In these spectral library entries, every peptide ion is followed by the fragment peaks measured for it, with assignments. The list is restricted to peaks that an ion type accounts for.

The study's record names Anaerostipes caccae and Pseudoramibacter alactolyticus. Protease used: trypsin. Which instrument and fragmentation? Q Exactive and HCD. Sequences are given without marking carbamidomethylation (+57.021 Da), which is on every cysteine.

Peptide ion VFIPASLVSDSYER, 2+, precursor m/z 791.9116
120.081=8[Imm-F]  141.102=6[int(PA-CO)]  169.097=8[int(PA)]  175.119=4[y1+]  219.149=30[a2+]  238.118=2[int(PAS-H2O)]
247.144=50[b2+]  256.129=9[int(PAS)]  360.228=2[b3+]  369.214=8[int(IPAS)]  467.228=1[y3+]  468.283=5[int(PASLV)]
554.257=14[y4+]  603.293=5[y11-H2O++]  612.299=20[y11++]  668.841=3[y12++]  756.316=22[y6+]  855.385=22[y7+]
968.467=10[y8+]  1037.490=1[y9-H2O+]  1055.500=25[y9+]  1126.537=13[y10+]  1205.581=3[y11-H2O+]  1223.591=100[y11+]
1336.673=5[y12+]
Certainty: 0.99

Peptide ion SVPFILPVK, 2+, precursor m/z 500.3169
70.066=71[Imm-P]  72.081=44[Imm-V]  84.081=27[Imm-K-NH3]  86.097=100[Imm-L/I]  120.081=24[Imm-F]  129.102=27[y1-H2O+]
130.086=13[y1-NH3+]  147.113=26[y1+]  159.113=60[a2+]  187.107=16[b2+]  197.128=6[int(VP)]  217.134=25[int(PF-CO)]
245.129=22[int(PF)]  343.233=41[y3+]  358.212=17[int(PFI)]  407.264=43[y7++]  456.314=11[y4+]  471.295=14[int(PFIL)]
569.401=22[y5+]  716.469=23[y6+]  813.516=20[y7+]
Certainty: 0.99

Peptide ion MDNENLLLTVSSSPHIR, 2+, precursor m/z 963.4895
200.139=11[int(NL-CO)]  201.123=8[int(TV)]  228.134=22[int(NL)]  357.179=8[int(ENL)]  361.119=8[b3+]  522.318=14[y4+]
604.202=14[b5+]  609.355=14[y5+]  696.378=19[y6+]  700.261=13[b6-NH3+]  717.292=19[b6+]  783.411=41[y7+]
882.475=30[y8+]  983.529=91[y9+]  1096.612=100[y10+]  1209.704=67[y11+]  1322.798=17[y12+]
Certainty: 0.99

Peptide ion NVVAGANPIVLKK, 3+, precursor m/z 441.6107
129.102=30[y1-H2O+]  130.087=6[y1-NH3+]  147.113=12[y1+]  186.124=100[a2+]  200.103=6[int(AGA)]  214.118=28[b2+]
228.134=10[int(VAG)]  243.108=7[int(GAN)]  275.207=10[y2+]  299.171=3[int(VAGA)]  310.212=9[int(PIV)]  313.186=7[b3+]
314.146=5[int(AGAN)]  325.187=2[int(NPI)]  341.254=2[int(VLK)]  349.251=6[y6++]  384.225=2[b4+]  388.292=11[y3+]
397.759=3[y7-NH3++]  406.273=3[y7++]  423.296=4[int(PIVL)]  424.255=2[int(NPIV)]  470.301=4[y9++]  487.360=18[y4+]
505.821=12[y10++]  551.388=3[int(PIVLK)]  555.357=4[y11++]  600.441=4[y5+]  697.496=31[y6+]  794.509=2[y7-NH3+]
811.536=9[y7+]  882.572=2[y8+]  939.600=12[y9+]  1010.634=7[y10+]
Certainty: 0.99

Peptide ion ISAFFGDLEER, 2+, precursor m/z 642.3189
102.055=24[Imm-E]  120.081=82[Imm-F]  131.082=7[int(SA-CO)]  141.066=7[int(SA-H2O)]  159.076=5[int(SA)]  173.129=37[a2+]
175.119=34[y1+]  183.113=51[b2-H2O+]  191.119=16[int(AF-CO)]  201.124=53[b2+]  219.112=9[int(AF)]  229.118=15[int(DL)]
254.150=52[b3-H2O+]  272.161=16[b3+]  304.162=16[y2+]  306.145=16[int(SAF)]  320.125=6[int(FGD)]  391.234=16[a4+]
419.232=6[b4+]  433.204=11[y3+]  546.290=32[y4+]  718.336=85[y6+]  865.405=100[y7+]  1012.471=59[y8+]
1083.517=42[y9+]  1170.544=46[y10+]
Certainty: 0.99

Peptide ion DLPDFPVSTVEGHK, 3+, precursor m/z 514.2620
110.072=15[Imm-H]  120.081=15[Imm-F]  129.102=12[y1-H2O+]  130.087=3[y1-NH3+]  147.113=4[y1+]  161.093=2[int(ST-CO)]
167.094=2[int(GH-CO)]  169.134=9[int(PV-CO)]  185.092=12[int(PD-CO)]  189.087=2[int(ST)]  195.087=3[int(GH)]  197.129=3[int(PV)]
201.123=100[a2+]  213.087=58[int(PD)]  217.136=4[int(FP-CO)]  229.118=13[b2+]  245.129=3[int(FP)]  266.161=3[y2-H2O+]
284.170=5[y2+]  324.130=2[int(EGH)]  335.678=2[y6++]  341.193=9[y3+]  344.198=2[int(FPV)]  360.155=20[int(PDF)]
379.194=3[y7++]  385.210=2[int(PVST)]  423.196=2[int(VEGH)]  438.223=5[y12+++]  452.222=4[y4-H2O+]  457.208=15[int(PDFP)]
468.250=3[y9-H2O++]  470.235=15[y4+]  477.257=13[y9++]  550.791=8[y10++]  556.275=6[int(PDFPV)]  569.302=12[y5+]
656.833=2[y12++]  670.352=8[y6+]  739.369=2[y7-H2O+]  757.385=21[y7+]  838.436=2[y8-H2O+]  856.454=9[y8+]
953.507=37[y9+]
Certainty: 0.99